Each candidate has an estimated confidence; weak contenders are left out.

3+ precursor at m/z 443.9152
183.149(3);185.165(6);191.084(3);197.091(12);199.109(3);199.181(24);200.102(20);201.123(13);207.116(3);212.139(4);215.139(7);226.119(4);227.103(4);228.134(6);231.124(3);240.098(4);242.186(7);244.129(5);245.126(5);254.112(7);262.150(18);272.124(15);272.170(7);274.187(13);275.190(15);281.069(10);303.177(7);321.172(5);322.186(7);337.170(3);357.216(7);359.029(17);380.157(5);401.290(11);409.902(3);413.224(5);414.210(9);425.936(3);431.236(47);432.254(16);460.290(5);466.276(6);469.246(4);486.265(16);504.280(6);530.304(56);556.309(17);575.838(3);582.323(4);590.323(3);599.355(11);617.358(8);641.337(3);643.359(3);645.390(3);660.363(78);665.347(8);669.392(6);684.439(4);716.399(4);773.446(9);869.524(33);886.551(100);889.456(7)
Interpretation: AQLKDIMVQQR (prob. 99%)
Mods: none; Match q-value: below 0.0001; Protein match: Pre-mRNA-splicing factor ATP-dependent RNA helicase PRP16 (DHX38, Q92620); Organism: Homo sapiens
Peak annotations:
y2 +QR 303.177
y3 +Q 431.236
y4 +V 530.304
y7 +DIM 889.456
b2 +AQ 200.102
b5 +LKD 556.309
b6 +I 669.392
y3-H2O 413.224
y3-NH3 414.210
b4-H2O++ 212.139

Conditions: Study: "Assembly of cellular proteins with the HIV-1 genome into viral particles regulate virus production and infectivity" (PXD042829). The sample was obtained from Homo sapiens. The sample: strain: SupT1; material: Flag immunoprecipitate from cell lysate. Proteolysis: trypsin. Measured on Q Exactive. Fragments with a clear isotope pattern were recalculated as singly charged ions.